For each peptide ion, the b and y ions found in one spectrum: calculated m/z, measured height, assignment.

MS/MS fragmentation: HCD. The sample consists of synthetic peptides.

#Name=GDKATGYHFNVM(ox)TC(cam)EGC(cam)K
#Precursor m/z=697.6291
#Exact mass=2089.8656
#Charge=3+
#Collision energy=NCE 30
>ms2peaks
Mz 147.11 Int 35 y1
Mz 301.15 Int 14 b3
Mz 307.14 Int 18 y2
Mz 364.16 Int 48 y3
Mz 372.19 Int 45 b4
Mz 415.69 Int 42 b8(2+)
Mz 489.23 Int 19 b9(2+)
Mz 493.21 Int 13 y4
Mz 546.25 Int 39 b10(2+)
Mz 595.78 Int 20 b11(2+)
Mz 653.24 Int 27 y5
Mz 669.30 Int 13 b12(2+)
Mz 693.32 Int 24 b7
Mz 699.78 Int 41 y11(2+)
Mz 719.82 Int 13 b13(2+)
Mz 754.29 Int 42 y6
Mz 781.32 Int 14 y12(2+)
Mz 809.83 Int 31 y13(2+)
Mz 830.38 Int 40 b8
Mz 860.35 Int 100 y14(2+)
Mz 864.36 Int 58 b15(2+)
Mz 895.87 Int 82 y15(2+)
Mz 901.32 Int 32 y7
Mz 959.92 Int 15 y16(2+)
Mz 1000.39 Int 26 y8
Mz 1114.43 Int 29 y9
Mz 1261.50 Int 18 y10

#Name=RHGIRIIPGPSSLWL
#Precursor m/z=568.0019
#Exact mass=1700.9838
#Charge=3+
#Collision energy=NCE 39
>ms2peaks
Mz 132.10 Int 34 y1
Mz 294.17 Int 1 b2
Mz 310.69 Int 7 b5(2+)
Mz 318.18 Int 19 y2
Mz 367.23 Int 2 b6(2+)
Mz 423.77 Int 10 b7(2+)
Mz 472.30 Int 2 b8(2+)
Mz 500.81 Int 43 b9(2+)
Mz 549.34 Int 4 b10(2+)
Mz 592.85 Int 19 b11(2+)
Mz 619.87 Int 2 y11(2+)
Mz 636.37 Int 100 b12(2+)
Mz 692.91 Int 41 b13(2+)
Mz 785.95 Int 4 b14(2+)
Mz 846.54 Int 2 b7

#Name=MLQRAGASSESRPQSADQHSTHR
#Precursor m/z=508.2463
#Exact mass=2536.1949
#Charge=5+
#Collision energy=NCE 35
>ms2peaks
Mz 175.12 Int 39 y1
Mz 312.18 Int 18 y2
Mz 319.16 Int 25 y5(2+)
Mz 383.19 Int 32 y6(2+)
Mz 413.23 Int 35 y3
Mz 500.26 Int 100 y4
Mz 502.91 Int 41 y13(3+)
Mz 519.74 Int 20 y9(2+)
Mz 545.92 Int 32 y14(3+)
Mz 574.93 Int 44 y15(3+)
Mz 603.95 Int 43 y16(3+)
Mz 627.62 Int 18 y17(3+)
Mz 632.29 Int 41 y11(2+)
Mz 637.32 Int 36 y5
Mz 753.86 Int 16 y13(2+)
Mz 765.38 Int 60 y6
Mz 861.90 Int 22 y15(2+)

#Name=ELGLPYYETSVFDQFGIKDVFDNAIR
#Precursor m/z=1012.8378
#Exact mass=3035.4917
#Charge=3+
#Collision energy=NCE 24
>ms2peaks
Mz 175.12 Int 6 y1
Mz 243.13 Int 14 b2
Mz 288.20 Int 1 y2
Mz 300.16 Int 95 b3
Mz 359.24 Int 1 y3
Mz 413.24 Int 42 b4
Mz 473.28 Int 15 y4
Mz 539.29 Int 3 y9(2+)
Mz 588.31 Int 3 y5
Mz 624.34 Int 5 y11(2+)
Mz 673.36 Int 4 b6
Mz 697.88 Int 2 y12(2+)
Mz 735.38 Int 5 y6
Mz 761.90 Int 4 y13(2+)
Mz 819.42 Int 4 y14(2+)
Mz 834.45 Int 5 y7
Mz 836.42 Int 5 b7
Mz 892.95 Int 9 y15(2+)
Mz 942.49 Int 8 y16(2+)
Mz 949.47 Int 7 y8
Mz 965.46 Int 3 b8
Mz 986.00 Int 14 y17(2+)
Mz 1036.53 Int 17 y18(2+)
Mz 1077.57 Int 5 y9
Mz 1101.05 Int 17 y19(2+)
Mz 1102.03 Int 22 b19(2+)
Mz 1182.58 Int 19 y20(2+)
Mz 1247.67 Int 4 y11
Mz 1252.61 Int 2 b11
Mz 1264.11 Int 12 y21(2+)
Mz 1312.64 Int 100 y22(2+)
Mz 1394.74 Int 2 y12
Mz 1397.69 Int 6 y24(2+)
Mz 1399.68 Int 4 b12
Mz 1522.80 Int 3 y13
Mz 1784.90 Int 2 y15